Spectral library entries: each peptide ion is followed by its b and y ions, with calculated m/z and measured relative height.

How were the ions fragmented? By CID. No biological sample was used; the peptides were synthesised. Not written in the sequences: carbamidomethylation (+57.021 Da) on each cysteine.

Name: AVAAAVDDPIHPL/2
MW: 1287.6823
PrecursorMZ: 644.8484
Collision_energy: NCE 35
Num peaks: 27
229.155 529 y2
242.150 100 b3
313.187 170 b4
366.214 180 y3
384.224 450 b5
453.240 40 y8^2
479.298 50 y4
483.293 500 b6
488.759 40 y9^2
524.277 60 y10^2
530.775 100 b11^2
559.796 350 y11^2
576.350 679 y5
579.301 360 b12^2
598.320 240 b7
609.330 170 y12^2
691.377 350 y6
713.346 500 b8
806.404 999 y7
810.399 60 b9
905.473 789 y8
923.483 210 b10
976.510 440 y9
1047.547 140 y10
1060.542 809 b11
1118.584 100 y11
1157.595 30 b12

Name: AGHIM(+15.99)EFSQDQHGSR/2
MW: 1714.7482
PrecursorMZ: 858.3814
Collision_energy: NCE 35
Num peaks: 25
266.125 240 b3
319.172 160 y3
379.209 200 b4
456.231 240 y4
526.244 200 b5
566.740 80 b10^2
584.290 839 y5
655.287 200 b6
699.317 320 y6
725.823 120 y12^2
794.352 999 y13^2
802.355 280 b7
822.863 80 y14^2
827.375 400 y7
889.387 80 b8
914.407 719 y8
1017.446 160 b9
1061.476 480 y9
1132.473 519 b10
1190.518 320 y10
1260.531 200 b11
1337.554 519 y11
1397.590 240 b12
1450.638 160 y12
1454.612 40 b13

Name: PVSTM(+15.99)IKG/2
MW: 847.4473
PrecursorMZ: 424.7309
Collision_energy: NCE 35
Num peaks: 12
197.128 240 b2
204.134 30 y2
284.160 30 b3
317.218 20 y3
385.208 20 b4
387.215 50 b7^2
464.254 20 y4
532.244 40 b5
565.301 50 y5
645.328 140 b6
652.333 999 y6
751.402 120 y7

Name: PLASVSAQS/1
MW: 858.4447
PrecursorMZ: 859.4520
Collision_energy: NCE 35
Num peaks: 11
282.181 90 b3
369.213 70 b4
392.178 20 y4
468.282 180 b5
491.246 220 y5
555.314 120 b6
578.278 80 y6
626.351 180 b7
649.315 70 y7
754.409 999 b8
762.399 10 y8

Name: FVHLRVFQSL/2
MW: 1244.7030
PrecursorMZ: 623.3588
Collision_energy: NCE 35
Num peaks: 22
219.134 80 y2
247.144 40 b2
327.198 10 b5^2
347.193 40 y3
375.219 10 y6^2
376.732 10 b6^2
384.203 120 b3
450.266 30 b7^2
494.261 40 y4
497.287 60 b4
500.290 999 y8^2
514.295 729 b8^2
549.825 80 y9^2
557.811 500 b9^2
593.329 50 y5
653.388 90 b5
749.430 160 y6
752.457 160 b6
862.515 210 y7
899.525 200 b7
999.573 220 y8
1027.584 100 b8

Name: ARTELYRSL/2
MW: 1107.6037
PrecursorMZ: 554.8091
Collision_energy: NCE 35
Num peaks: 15
219.134 77 y2
228.146 115 b2
329.193 77 b3
375.235 115 y3
441.240 38 y7^2
445.746 999 b7^2
458.236 538 b4
489.262 538 b8^2
519.291 115 y8^2
538.298 423 y4
571.320 269 b5
651.382 653 y5
734.383 346 b6
780.425 230 y6
881.473 730 y7

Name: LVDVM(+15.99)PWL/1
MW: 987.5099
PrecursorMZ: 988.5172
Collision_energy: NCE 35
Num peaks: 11
318.181 30 y2
328.187 30 b3
415.234 509 y3
427.255 30 b4
562.269 450 y4
574.291 999 b5
661.338 40 y5
671.343 80 b6
776.365 70 y6
857.423 619 b7
875.433 30 y7

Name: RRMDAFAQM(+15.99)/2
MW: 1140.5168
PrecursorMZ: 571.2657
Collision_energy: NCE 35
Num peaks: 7
280.142 77 b4^2
313.210 154 b2
365.149 77 y3
424.713 77 b7^2
488.743 999 b8^2
559.277 922 b4
583.254 154 y5

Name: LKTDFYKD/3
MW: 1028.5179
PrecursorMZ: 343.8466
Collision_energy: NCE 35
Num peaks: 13
134.045 30 y1
213.105 90 y3^2
229.634 240 b4^2
242.186 60 b2
262.140 100 y2
286.639 200 y4^2
303.168 210 b5^2
394.677 130 y6^2
425.203 649 y3
448.747 20 b7^2
458.261 999 b4
572.271 190 y4
605.329 30 b5

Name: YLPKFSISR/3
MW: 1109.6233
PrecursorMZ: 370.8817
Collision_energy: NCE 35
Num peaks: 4
277.155 110 b2
417.745 999 y7^2
474.287 20 y8^2
609.336 20 y5

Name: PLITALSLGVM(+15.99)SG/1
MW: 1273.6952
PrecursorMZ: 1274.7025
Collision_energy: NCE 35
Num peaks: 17
409.175 20 y4
466.197 30 y5
496.313 140 b5
579.281 50 y6
609.397 310 b6
666.313 280 y7
696.429 270 b7
779.397 150 y8
809.513 250 b8
850.434 90 y9
866.535 569 b9
951.482 100 y10
965.603 859 b10
1064.566 50 y11
1112.638 539 b11
1177.650 50 y12
1199.670 999 b12

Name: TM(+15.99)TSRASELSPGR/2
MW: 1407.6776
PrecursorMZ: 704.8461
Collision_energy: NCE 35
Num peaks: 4
529.309 999 y5
664.308 749 b6
816.421 500 y8
880.383 500 b8